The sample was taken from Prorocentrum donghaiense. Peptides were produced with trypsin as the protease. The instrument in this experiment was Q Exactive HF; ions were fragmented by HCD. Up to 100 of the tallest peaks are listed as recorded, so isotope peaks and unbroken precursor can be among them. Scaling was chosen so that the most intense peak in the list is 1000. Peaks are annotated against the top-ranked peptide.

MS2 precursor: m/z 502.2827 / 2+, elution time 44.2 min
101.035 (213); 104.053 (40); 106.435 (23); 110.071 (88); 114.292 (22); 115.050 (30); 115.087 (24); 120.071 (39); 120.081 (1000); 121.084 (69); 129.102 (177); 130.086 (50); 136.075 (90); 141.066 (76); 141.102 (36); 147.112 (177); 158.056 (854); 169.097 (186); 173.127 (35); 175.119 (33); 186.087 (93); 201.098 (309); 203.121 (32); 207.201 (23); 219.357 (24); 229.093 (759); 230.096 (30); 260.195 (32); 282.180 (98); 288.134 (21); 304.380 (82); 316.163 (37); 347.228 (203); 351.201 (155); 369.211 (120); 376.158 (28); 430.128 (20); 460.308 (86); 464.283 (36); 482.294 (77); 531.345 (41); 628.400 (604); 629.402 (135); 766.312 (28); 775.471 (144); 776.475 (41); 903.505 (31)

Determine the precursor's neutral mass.
The neutral mass is 1002.551 Da, from (m/z − 1.00728) × 2.

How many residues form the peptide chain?
Number of residues: 10.

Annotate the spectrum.
101.035 → b1
120.081 → Imm-F
121.084 → Imm-F isotope
129.102 → y1-H2O
130.086 → y1-NH3
141.102 → int PA-CO
147.112 → y1
158.056 → b2
169.097 → int PA
201.098 → a3
229.093 → b3
230.096 → b3 isotope
260.195 → y2
282.180 → int PAI
316.163 → int AFP
347.228 → y3
369.211 → int PAIS
376.158 → b4
460.308 → y4
482.294 → int PAISL
531.345 → y5
628.400 → y6
629.402 → y6 isotope
775.471 → y7
776.475 → y7 isotope

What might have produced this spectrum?
(carb)-GGAFPAISLK, strong, 85%